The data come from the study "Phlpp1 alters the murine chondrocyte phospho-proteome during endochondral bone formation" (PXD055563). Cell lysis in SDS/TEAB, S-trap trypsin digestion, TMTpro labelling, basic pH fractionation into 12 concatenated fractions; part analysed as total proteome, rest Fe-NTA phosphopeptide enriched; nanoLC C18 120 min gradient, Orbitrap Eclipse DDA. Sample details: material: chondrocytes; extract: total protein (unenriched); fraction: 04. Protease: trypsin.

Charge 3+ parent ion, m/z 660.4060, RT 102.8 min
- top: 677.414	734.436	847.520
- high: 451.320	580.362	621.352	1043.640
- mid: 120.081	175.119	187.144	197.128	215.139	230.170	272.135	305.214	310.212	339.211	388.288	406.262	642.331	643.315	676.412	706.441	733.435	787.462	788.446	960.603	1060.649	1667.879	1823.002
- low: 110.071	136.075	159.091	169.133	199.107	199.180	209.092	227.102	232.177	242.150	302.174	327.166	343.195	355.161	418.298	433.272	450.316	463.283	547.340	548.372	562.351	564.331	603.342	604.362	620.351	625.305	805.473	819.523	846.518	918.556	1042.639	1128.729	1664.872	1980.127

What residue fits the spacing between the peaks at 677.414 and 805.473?
A difference of 128.059 is observed; it matches glutamine (Q), residue mass 128.059.

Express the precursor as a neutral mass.
It comes to 1978.196 Da, via (m/z − 1.00728) × 3.

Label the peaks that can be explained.
451.320 → y1
580.362 → y2
677.414 → y3
339.211 → y3(2+)
805.473 → y4
918.556 → y5
406.262 → b1
463.283 → b2
564.331 → b3
621.352 → b4
734.436 → b5
847.520 → b6
960.603 → b7
562.351 → y2-H2O
787.462 → y4-H2O
788.446 → y4-NH3
603.342 → b4-H2O
1043.640 → b8-H2O
706.441 → a5
819.523 → a6
187.144 → internal LT-CO
197.128 → internal LT-H2O
199.107 → internal PE-CO
209.092 → internal PE-H2O
215.139 → internal LT
227.102 → internal PE
242.150 → internal LQ
343.195 → internal TLQ
355.161 → internal QPE
305.214 → cleaved tag

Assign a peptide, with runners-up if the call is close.
[+304.2071]-TGTGLLLTLQPEK[+304.2071] (99%)

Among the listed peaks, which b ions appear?
b1, b2, b3, b4, b5, b6 and b7.